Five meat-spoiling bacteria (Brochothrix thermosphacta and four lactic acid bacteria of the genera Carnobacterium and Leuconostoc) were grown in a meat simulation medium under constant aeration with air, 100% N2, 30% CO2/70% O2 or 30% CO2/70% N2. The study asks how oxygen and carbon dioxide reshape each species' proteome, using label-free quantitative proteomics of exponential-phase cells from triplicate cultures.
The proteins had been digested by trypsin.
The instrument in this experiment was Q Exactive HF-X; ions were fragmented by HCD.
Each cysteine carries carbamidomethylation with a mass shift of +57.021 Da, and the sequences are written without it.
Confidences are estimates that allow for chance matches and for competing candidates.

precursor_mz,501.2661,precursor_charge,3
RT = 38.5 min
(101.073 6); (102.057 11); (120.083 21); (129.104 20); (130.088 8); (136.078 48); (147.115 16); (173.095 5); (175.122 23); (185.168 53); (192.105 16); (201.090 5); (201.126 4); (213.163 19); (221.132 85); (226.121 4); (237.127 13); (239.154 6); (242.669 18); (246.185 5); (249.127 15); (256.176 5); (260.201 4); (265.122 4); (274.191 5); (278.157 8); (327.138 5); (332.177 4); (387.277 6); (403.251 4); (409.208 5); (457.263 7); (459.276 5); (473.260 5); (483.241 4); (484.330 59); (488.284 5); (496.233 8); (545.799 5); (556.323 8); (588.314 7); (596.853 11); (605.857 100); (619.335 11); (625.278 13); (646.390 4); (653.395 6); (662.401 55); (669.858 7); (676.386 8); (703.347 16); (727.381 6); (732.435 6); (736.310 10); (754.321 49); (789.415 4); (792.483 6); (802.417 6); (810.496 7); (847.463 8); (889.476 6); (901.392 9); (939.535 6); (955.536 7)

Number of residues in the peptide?
It contains 13 residues.

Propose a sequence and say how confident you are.
YTFDKDSGTLQVK
Match probability: 99%

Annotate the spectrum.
{"immonium Q": 101.07, "immonium F": 120.08, "y1-H2O": 129.10, "y1-NH3": 130.09, "immonium Y": 136.08, "y1": 147.12, "a2": 237.13, "y2": 246.19, "b2": 265.12, "y9^2+": 488.28, "y10^2+": 545.80, "y11^2+": 619.34, "y12^2+": 669.86, "y7": 732.44, "y8": 847.46}

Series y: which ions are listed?
y1, y2, y7, y8, y9, y10, y11 and y12.